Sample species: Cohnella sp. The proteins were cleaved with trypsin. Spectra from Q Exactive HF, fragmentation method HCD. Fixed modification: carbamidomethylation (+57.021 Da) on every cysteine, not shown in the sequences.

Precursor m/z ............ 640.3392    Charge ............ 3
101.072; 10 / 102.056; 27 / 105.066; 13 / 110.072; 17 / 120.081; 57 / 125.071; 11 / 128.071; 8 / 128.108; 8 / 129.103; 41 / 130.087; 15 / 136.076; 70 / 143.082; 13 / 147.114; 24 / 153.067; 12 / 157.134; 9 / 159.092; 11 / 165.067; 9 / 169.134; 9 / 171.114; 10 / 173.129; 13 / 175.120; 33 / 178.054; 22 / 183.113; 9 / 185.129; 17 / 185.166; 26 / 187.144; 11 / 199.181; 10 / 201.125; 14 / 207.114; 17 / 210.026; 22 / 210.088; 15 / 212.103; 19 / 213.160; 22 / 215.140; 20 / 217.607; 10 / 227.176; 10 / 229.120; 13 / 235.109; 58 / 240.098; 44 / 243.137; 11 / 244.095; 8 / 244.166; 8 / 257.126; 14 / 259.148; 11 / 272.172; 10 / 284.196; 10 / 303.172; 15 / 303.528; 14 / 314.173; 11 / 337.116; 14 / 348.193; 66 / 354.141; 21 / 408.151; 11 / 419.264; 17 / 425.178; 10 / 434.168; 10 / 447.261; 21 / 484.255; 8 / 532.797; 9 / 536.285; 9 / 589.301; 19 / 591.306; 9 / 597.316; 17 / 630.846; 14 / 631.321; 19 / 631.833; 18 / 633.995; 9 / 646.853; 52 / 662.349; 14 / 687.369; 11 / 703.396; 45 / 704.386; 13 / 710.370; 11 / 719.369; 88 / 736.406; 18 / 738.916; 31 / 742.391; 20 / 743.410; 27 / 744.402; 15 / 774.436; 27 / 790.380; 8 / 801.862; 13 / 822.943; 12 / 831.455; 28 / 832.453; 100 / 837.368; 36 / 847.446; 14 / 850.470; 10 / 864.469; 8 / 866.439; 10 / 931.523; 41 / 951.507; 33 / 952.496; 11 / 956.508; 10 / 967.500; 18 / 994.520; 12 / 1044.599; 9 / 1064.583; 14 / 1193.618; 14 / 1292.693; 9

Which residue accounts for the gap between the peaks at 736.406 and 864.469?
Gap of 128.063 observed, consistent with residue mass 128.059 for glutamine (Q).

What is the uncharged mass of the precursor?
A neutral mass of 1917.996 Da follows from (m/z − 1.00728) × 3.

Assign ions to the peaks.
175.12: y1 +R, 736.41: y6, 864.47: y7 +Q, 951.51: y8 +S, 1064.58: y9 +L, 532.80: y9++, 1193.62: y10 +E, 597.32: y10++, 1292.69: y11 +V, 646.85: y11++, 703.40: y12++ +I, 738.92: y13++ +A, 774.44: y14++ +A, 831.46: y15++ +N, 847.45: y7-NH3, 822.94: y15-NH3++, 240.10: b2-H2O, 354.14: b3-H2O, 425.18: b4-H2O, 257.13: internal NAA, 284.20: internal AIV, 101.07: immonium Q, 102.06: immonium E, 120.08: immonium F

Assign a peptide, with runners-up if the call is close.
1. [Acetyl]-TNNAAIVELSQTANKFR	almost certain, 99%

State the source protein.
HPr family phosphocarrier protein (KB449_15890, A0ABT6TI19, Cohnella hashimotonis), residues 2 to 18.